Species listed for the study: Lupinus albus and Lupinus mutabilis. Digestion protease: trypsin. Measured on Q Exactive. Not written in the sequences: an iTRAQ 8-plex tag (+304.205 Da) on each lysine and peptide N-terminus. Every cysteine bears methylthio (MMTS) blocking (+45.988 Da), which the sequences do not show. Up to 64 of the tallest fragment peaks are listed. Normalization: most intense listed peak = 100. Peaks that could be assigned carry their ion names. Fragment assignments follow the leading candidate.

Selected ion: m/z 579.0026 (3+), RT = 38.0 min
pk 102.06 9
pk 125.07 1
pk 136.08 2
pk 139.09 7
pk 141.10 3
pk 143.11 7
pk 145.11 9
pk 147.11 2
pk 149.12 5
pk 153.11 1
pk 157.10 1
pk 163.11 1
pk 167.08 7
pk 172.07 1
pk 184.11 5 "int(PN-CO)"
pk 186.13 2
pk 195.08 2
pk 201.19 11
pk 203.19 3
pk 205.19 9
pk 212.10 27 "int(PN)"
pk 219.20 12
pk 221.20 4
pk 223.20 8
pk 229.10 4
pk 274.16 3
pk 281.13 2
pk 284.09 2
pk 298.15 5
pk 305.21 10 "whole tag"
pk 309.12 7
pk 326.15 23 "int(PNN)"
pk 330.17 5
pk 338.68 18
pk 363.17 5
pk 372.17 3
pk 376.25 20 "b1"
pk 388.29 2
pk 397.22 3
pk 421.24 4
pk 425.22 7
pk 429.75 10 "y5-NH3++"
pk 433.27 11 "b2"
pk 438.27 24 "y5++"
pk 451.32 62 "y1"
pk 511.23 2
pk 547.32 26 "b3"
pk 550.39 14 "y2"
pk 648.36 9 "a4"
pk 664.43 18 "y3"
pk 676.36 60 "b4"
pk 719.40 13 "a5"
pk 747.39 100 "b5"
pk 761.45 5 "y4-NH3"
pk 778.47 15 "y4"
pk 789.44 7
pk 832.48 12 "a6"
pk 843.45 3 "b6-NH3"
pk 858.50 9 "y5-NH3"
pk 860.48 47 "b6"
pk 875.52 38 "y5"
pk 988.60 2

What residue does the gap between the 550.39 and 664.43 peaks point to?
The two peaks differ by 114.04; this matches asparagine (N), residue mass 114.04.

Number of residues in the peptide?
The peptide has 11 residues.

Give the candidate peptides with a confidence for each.
AGNEALPNNVK
Estimated confidence: confident

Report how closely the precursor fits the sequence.
We calculate m/z 579.0035, so the error is -1.5 ppm.